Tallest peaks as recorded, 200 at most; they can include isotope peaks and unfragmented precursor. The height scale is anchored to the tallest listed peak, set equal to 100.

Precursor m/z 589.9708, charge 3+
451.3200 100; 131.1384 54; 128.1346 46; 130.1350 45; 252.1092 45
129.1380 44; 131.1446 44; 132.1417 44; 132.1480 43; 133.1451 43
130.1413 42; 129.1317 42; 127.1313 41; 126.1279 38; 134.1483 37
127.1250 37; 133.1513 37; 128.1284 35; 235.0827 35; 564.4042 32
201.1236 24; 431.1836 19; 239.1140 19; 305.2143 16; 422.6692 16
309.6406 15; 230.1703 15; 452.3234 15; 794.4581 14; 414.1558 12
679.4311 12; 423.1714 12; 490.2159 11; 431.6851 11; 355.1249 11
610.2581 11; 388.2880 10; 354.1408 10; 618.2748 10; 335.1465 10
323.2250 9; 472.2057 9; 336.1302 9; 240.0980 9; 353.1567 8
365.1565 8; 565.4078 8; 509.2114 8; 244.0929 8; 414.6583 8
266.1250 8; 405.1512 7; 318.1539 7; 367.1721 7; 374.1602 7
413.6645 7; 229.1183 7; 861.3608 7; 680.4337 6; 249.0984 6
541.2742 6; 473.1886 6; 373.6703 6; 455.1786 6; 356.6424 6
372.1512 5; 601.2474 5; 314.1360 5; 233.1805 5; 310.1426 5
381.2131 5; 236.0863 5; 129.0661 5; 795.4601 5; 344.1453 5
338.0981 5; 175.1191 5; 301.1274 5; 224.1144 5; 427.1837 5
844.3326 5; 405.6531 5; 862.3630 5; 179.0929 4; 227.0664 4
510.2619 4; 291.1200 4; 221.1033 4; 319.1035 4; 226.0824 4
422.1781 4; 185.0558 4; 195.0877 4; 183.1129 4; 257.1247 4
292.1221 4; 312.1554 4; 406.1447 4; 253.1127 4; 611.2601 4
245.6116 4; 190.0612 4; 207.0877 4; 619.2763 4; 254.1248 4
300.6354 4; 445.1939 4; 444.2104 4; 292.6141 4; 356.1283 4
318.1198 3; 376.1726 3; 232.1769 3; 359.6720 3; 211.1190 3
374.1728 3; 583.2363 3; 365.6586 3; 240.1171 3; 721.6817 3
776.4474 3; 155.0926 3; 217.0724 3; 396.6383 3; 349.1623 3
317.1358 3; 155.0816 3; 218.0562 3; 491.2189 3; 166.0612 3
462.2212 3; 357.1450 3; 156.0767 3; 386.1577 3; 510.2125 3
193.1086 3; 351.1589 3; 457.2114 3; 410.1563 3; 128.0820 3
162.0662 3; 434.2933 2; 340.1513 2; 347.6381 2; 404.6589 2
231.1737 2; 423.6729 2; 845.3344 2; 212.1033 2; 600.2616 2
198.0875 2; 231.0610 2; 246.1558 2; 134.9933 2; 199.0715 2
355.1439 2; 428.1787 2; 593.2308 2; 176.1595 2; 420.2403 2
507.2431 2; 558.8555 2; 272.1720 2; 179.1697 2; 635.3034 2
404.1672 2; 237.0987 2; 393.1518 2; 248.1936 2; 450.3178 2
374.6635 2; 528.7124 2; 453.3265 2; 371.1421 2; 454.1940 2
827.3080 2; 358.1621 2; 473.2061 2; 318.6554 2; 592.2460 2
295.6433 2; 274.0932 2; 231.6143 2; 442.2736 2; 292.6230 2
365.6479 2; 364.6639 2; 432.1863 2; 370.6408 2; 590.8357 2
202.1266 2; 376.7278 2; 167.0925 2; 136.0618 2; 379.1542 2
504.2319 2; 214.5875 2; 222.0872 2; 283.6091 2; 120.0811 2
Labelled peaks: 451.3200 (y1); 131.1384 (reporter ion); 128.1346 (reporter ion); 130.1350 (reporter ion); 252.1092 (b2); 129.1380 (reporter ion); 131.1446 (reporter ion); 132.1417 (reporter ion); 132.1480 (reporter ion); 133.1451 (reporter ion); 130.1413 (reporter ion); 129.1317 (reporter ion); 127.1313 (reporter ion); 126.1279 (reporter ion); 134.1483 (reporter ion); 127.1250 (reporter ion); 133.1513 (reporter ion); 128.1284 (reporter ion); 235.0827 (b2-NH3); 564.4042 (y2); 201.1236 (internal-DI-CO); 431.1836 (b7++); 239.1140 (internal-HT); 305.2143 (tag ion); 422.6692 (b7-NH3++); 309.6406 (b5++); 452.3234 (y1 isotope); 794.4581 (y4); 679.4311 (y3); 423.1714 (b7-NH3++ isotope); 490.2159 (b4); 431.6851 (b7++ isotope); 618.2748 (b5); 335.1465 (b3-H2O); 472.2057 (b4-H2O); 336.1302 (b3-NH3); 353.1567 (b3); 365.1565 (b6-NH3++); 565.4078 (y2 isotope); 509.2114 (internal-HQQD); 244.0929 (internal-QD); 266.1250 (internal-HQ); 367.1721 (internal-THQ); 229.1183 (internal-DI); 861.3608 (b7); 680.4337 (y3 isotope); 473.1886 (b4-NH3); 373.6703 (b6++); 372.1512 (internal-QQD); 601.2474 (b5-NH3); 310.1426 (b5++ isotope); 236.0863 (b2-NH3 isotope); 795.4601 (y4 isotope); 344.1453 (internal-DID); 301.1274 (b5-NH3++); 224.1144 (a2); 844.3326 (b7-NH3); 862.3630 (b7 isotope); 221.1033 (internal-HT-H2O); 422.1781 (b7-H2O++); 257.1247 (internal-QQ); 253.1127 (b2 isotope); 245.6116 (b4++); 619.2763 (b5 isotope); 300.6354 (b5-H2O++); 376.1726 (internal-HTH); 211.1190 (internal-HT-CO); 374.1728 (b6++ isotope); 365.6586 (b6-NH3++ isotope); 240.1171 (internal-HT isotope); 776.4474 (y4-H2O); 349.1623 (internal-THQ-H2O); 491.2189 (b4 isotope); 462.2212 (a4); 510.2125 (internal-HQQD isotope); 434.2933 (y1-NH3); 423.6729 (b7-NH3++ 2nd isotope); 845.3344 (b7-NH3 isotope); 600.2616 (b5-H2O); 231.0610 (internal-DD); 237.0987 (b4-NH3++); 453.3265 (y1 2nd isotope); 358.1621 (internal-HTH-H2O); 473.2061 (b4-H2O isotope); 364.6639 (b6-H2O++); 432.1863 (b7++ 2nd isotope); 202.1266 (internal-DI-CO isotope); 504.2319 (internal-HTHQ)
Match: NHTHQQDIDDLK[TMTpro]
Match confidence: 99%
Modifications: a TMTpro tag on K12 | Chemical formula: C68[13C]7H119N21[15N]2O26 | Calculated mass: 1766.8872 Da | Precursor error: +1.9 ppm | Cleavages seen: 10 of 11 | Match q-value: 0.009 | Protein: Protein max (Max, P28574) | Residues: 78-89 | Organism: Mus musculus | Stretches of unproven order: N1-H2

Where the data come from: The sample was sourced from Mus musculus. Sample conditions: run type: fraction series; material: leukemia cells from xenograft; health: CRLF2-rearranged Ph-like B-cell acute lymphoblastic leukemia; treatment: ruxolitinib in vivo; extract: TiO2 phosphopeptide enrichment; mixed channels: ruxolitinib 0, 3, 7, 28, 56 days in two xenograft models; fraction: 13. The protein sample was treated with trypsin for digestion. Mass spectrometer Q Exactive HF, fragmentation HCD.